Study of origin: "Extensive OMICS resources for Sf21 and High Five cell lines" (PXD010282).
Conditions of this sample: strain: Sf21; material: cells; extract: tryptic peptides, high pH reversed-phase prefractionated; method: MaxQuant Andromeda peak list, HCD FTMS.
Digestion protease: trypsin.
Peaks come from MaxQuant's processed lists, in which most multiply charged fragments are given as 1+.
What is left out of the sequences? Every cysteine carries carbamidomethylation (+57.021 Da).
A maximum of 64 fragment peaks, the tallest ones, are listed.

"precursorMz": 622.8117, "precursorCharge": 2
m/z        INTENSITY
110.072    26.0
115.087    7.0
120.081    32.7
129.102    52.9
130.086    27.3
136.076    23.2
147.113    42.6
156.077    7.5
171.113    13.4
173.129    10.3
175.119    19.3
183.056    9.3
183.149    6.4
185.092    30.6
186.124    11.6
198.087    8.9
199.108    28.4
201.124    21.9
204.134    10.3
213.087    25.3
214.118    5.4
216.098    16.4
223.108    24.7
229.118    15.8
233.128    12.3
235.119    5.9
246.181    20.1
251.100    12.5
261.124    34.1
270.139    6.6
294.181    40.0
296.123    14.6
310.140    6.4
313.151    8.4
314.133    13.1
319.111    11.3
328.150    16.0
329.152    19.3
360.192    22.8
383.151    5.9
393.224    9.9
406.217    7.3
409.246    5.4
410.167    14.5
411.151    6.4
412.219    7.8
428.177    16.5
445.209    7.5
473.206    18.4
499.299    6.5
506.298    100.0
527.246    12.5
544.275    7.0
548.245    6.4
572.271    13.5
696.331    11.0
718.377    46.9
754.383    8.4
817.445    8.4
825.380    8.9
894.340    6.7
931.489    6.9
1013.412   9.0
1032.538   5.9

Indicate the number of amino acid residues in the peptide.
11 residues long.

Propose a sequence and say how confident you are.
- DPTNVPDPYVK 99%

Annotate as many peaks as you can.
147.113 (y1), 246.181 (y2), 409.246 (y3), 506.298 (y4), 718.377 (y6), 817.445 (y7), 931.489 (y8), 1032.538 (y9), 213.087 (b2), 314.133 (b3), 428.177 (b4), 527.246 (b5), 129.102 (y1-H2O), 130.086 (y1-NH3), 296.123 (b3-H2O), 410.167 (b4-H2O), 411.151 (b4-NH3), 185.092 (a2), 310.140 (int(PDP)), 313.151 (int(PTN)), 360.192 (int(PYV)), 412.219 (int(PTNV)), 473.206 (int(PDPY)), 572.271 (int(PDPYV)), 136.076 (Y immonium)

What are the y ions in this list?
y1, y2, y3, y4, y6, y7, y8 and y9.

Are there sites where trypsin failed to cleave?
Count: 0.